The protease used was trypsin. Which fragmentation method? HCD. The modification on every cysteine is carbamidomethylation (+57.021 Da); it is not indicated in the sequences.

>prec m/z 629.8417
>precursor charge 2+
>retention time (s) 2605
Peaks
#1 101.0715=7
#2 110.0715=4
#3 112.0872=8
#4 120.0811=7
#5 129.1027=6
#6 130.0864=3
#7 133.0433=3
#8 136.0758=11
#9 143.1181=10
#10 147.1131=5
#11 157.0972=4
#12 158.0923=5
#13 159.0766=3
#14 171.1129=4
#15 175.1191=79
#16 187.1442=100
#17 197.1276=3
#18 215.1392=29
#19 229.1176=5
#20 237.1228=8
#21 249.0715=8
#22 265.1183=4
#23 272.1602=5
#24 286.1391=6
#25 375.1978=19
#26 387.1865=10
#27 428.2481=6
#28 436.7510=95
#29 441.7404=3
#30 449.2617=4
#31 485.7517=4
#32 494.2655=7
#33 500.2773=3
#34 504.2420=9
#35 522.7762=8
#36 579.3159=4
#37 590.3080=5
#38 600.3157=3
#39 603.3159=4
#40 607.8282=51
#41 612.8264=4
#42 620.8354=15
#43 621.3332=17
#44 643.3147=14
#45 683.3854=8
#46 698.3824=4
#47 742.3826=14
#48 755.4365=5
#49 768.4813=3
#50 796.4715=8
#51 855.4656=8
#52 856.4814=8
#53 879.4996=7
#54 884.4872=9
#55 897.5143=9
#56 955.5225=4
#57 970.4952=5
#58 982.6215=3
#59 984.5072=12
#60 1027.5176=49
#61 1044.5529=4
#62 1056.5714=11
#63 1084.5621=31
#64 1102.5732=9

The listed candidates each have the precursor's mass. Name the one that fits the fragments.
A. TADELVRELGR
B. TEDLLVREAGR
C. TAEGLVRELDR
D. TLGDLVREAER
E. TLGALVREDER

Which one? D, TLGDLVREAER. Matches (b and y ions) = 3 for A, 3 for B, 3 for C, 16 for D and 9 for E.

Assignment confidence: very strong, 99%
Marked peaks:
187.1442  a2
436.7510  y7++
175.1191  y1
1027.5176  y9-NH3
1084.5621  b10
215.1392  b2
375.1978  y3
621.3332  p-NH3++
620.8354  p-H2O++
742.3826  y6-NH3
643.3147  y5-NH3
1056.5714  a10
387.1865  b4
143.1181  internal LG-CO
504.2420  y4
884.4872  b8
112.0872  Imm-R-NH3
855.4656  y7-NH3
522.7762  y9++
494.2655  y8++
286.1391  internal LGD
158.0923  y1-NH3
970.4952  y8-NH3
272.1602  b3
755.4365  b7
229.1176  internal DL
579.3159  y10++
171.1129  internal LG
485.7517  y8-NH3++
955.5225  b9
1044.5529  y9
197.1276  b2-H2O
500.2773  b5